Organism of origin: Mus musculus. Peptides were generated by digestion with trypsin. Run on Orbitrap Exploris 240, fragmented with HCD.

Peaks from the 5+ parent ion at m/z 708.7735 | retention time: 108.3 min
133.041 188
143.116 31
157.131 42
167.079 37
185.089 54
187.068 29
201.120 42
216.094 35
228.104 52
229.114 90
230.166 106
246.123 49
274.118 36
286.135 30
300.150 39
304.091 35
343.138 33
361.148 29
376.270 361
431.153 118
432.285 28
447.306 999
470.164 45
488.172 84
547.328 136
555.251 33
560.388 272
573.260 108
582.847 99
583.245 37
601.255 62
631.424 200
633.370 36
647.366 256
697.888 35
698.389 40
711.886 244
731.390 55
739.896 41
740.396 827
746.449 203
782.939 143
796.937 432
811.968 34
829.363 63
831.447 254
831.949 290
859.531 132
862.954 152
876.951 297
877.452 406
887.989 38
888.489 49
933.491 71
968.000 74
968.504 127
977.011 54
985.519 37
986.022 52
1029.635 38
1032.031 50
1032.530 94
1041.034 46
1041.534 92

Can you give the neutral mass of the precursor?
It is 3538.831 Da, since (m/z − 1.00728) × 5 gives that value.

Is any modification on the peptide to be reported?
The answer is yes: a TMT 6/10/11-plex tag on the N-terminus, a TMT 6/10/11-plex tag on K3, carbamidomethylation on C11 and a TMT 6/10/11-plex tag on K26.

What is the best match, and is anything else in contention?
[TMT6plex]-YLK[TMT6plex]TEAEEGLC[Carbamidomethyl]LSQPSMDGILDAIAK[TMT6plex] (0.99)

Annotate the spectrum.
376.270,y1+
447.306,y2+
560.388,y3+
631.424,y4+
746.449,y5+
859.531,y6+
1029.635,y8+
432.285,b3++
547.328,b5++
582.847,b6++
647.366,b7++
711.886,b8++
740.396,b9++
796.937,b10++
876.951,b11++
933.491,b12++
977.011,b13++
1041.034,b14++
731.390,b9-H2O++
968.000,b13-H2O++
968.504,b13-NH3++
1032.031,b14-H2O++
1032.530,b14-NH3++
167.079,int(PS-H2O)
185.089,int(PS)
187.068,int(EG)
201.120,int(LS)
216.094,int(SQ)
229.114,int(LD)
246.123,int(LC[Carbamidomethyl]-CO)
274.118,int(LC[Carbamidomethyl])
286.135,int(DGI)
300.150,int(EGL)
304.091,int(MDG)
343.138,int(C[Carbamidomethyl]LS-H2O)
361.148,int(C[Carbamidomethyl]LS)
431.153,int(PSMD)
488.172,int(PSMDG)
601.255,int(PSMDGI)
133.041,C(cam) immonium
230.166,intact tag
877.452,b11++ isotope
1041.534,b14++ isotope

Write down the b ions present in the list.
b3, b5, b6, b7, b8, b9, b10, b11, b12, b13 and b14.